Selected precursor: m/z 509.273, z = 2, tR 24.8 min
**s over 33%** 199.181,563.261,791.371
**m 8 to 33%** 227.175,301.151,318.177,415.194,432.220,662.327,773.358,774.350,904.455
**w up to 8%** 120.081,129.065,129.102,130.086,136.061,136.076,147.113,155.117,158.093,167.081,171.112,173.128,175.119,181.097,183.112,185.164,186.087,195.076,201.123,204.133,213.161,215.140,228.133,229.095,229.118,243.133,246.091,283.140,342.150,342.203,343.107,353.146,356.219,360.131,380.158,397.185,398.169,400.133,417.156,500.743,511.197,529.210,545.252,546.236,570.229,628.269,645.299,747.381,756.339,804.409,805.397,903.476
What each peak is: 199.181 -> a2; 791.371 -> y7; 563.261 -> y5; 662.327 -> y6; 227.175 -> b2; 432.220 -> y4; 773.358 -> y7-H2O; 318.177 -> y3; 415.194 -> y4-NH3; 774.350 -> y7-NH3; 904.455 -> y8; 301.151 -> y3-NH3; 546.236 -> y5-NH3; 204.133 -> y2; 215.140 -> IE-CO internal; 243.133 -> IE internal; 356.219 -> b3; 129.102 -> y1-H2O; 246.091 -> MN internal; 201.123 -> EV-CO internal; 229.118 -> EV internal; 147.113 -> y1; 645.299 -> y6-NH3; 342.203 -> IEV internal; 229.095 -> NN internal; 130.086 -> y1-NH3; 360.131 -> MNN internal; 417.156 -> MNNG internal
ID: LIEVMNNGK
Confidence: 0.99
Modifications: none
Elemental formula: C43H76N12O14S
Calculated monoisotopic mass: 1016.5325 Da
Matched intensity: 82%
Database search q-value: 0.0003
Observed mass: 1016.531 Da

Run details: Cleaved with trypsin. Fragmentation by HCD; spectra measured on Q Exactive HF.